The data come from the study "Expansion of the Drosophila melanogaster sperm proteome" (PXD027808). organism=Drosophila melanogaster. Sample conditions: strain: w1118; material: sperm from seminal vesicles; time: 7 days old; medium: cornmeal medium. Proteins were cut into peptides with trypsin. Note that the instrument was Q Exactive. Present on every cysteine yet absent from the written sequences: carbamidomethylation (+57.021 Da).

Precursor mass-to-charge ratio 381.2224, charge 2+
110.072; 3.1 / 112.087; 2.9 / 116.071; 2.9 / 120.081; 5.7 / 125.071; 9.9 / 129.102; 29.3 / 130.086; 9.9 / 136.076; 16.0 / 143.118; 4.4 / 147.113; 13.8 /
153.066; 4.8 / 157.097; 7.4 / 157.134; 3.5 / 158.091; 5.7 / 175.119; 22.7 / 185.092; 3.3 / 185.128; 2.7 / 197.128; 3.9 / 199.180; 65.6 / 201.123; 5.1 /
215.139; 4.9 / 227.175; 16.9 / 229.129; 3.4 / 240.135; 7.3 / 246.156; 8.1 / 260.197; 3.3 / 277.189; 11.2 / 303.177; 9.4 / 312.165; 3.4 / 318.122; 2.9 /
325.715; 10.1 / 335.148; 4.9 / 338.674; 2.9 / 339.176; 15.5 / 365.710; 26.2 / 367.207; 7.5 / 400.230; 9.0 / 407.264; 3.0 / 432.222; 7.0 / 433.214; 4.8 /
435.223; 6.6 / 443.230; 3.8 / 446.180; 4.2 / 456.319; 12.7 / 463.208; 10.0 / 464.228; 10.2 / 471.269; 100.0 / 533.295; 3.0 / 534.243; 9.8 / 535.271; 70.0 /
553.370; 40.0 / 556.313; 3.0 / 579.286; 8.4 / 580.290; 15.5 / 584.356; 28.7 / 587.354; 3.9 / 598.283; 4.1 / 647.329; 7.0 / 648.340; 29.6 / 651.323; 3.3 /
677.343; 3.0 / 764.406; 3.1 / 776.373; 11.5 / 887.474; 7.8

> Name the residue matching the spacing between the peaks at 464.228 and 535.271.
A difference of 71.043 is observed; it matches alanine (A), residue mass 71.037.

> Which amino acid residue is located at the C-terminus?
Arginine [R].

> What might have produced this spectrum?
1. ILAAM[Oxidation]AR | 0.90

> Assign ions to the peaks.
mz,ion
175.119,y1
246.156,y2
464.228,y4
535.271,y5
227.175,b2
158.091,y1-NH3
229.129,y2-NH3
400.230,y4-CH4SO
471.269,y5-CH4SO
199.180,a2
112.087,immonium R-NH3